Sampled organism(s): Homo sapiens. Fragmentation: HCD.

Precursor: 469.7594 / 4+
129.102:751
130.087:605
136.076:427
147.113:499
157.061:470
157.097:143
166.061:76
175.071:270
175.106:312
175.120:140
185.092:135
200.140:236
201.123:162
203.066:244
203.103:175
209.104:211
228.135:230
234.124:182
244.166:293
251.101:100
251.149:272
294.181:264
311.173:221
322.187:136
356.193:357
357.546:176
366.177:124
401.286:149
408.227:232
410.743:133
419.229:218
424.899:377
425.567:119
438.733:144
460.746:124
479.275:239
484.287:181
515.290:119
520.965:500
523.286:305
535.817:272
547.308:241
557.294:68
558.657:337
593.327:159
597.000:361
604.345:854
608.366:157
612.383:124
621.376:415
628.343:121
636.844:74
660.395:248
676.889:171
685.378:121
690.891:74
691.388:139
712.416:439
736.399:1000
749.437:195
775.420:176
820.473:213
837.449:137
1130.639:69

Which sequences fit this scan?
SDLHAHKLRVDPVNFK (prob. 0.99)

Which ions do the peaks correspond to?
604.345 y(5), 129.102 y(1)-H2O, 130.087 y(1)-NH3, 520.965 y(13) 3+, 147.113 y(1), 712.416 y(12) 2+, 424.899 b(11) 3+, 597.000 y(15) 3+, 558.657 y(14) 3+, 175.071 a(2), 294.181 y(2), 203.066 b(2), 408.227 y(3), 311.173 internal PVN, 484.287 internal LRVD, 676.889 y(11) 2+, 608.366 y(10) 2+, 322.187 internal LHA, 366.177 internal DLH, 685.378 b(12) 2+, 636.844 b(11) 2+

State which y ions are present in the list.
y1, y2, y3, y5, y10, y11, y12, y13, y14 and y15.

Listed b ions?
b2, b11 and b12.